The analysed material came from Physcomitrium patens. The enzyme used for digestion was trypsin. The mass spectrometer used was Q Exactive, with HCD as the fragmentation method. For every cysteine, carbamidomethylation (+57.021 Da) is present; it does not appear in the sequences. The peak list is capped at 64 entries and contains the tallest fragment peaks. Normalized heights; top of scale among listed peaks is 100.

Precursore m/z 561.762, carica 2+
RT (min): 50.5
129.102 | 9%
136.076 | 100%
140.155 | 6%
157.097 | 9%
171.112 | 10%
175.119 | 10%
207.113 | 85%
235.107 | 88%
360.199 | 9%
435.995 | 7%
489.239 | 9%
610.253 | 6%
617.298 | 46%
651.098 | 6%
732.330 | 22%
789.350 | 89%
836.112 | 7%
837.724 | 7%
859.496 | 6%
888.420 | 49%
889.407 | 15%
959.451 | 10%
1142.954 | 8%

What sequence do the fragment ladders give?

Taking the precursor at m/z 561.762 with its charge of 2+, we get a neutral mass of 1121.509 Da.

y ladder, starting at 19.018 for water plus a proton, read from the C-terminus:
y1 175.119: +156.101 = R
y3 360.199: +185.080 = a gap (could be A + N, or G + Q, in either order)
y4 489.239: +129.040 = E
y 617.298: +128.059 = a gap (could be Q, or A + G, in either order)
y 732.330: +115.032 = D
y 789.350: +57.020 = G
y 888.420: +99.070 = V
y 959.451: +71.031 = A
Last y -> MH+ (whole peptide): 163.07 = Y

That gives YAVGD<gap 128.059>E<gap 185.080>R; these steps do not settle the rest.

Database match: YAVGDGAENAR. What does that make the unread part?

GA accounts for the 128.059 gap (calc. 128.059).
NA accounts for the 185.080 gap (calc. 185.080).
Calculated mass 1121.510 Da; observed 1121.509 Da.

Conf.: 0.99
Interpreted peaks: 129.102 is int(VG-CO), 136.076 is immonium Y, 157.097 is int(VG), 171.112 is int(AV), 175.119 is y(1), 207.113 is a(2), 235.107 is b(2), 360.199 is y(3), 489.239 is y(4), 617.298 is y(6), 732.330 is y(7), 789.350 is y(8), 888.420 is y(9), 959.451 is y(10)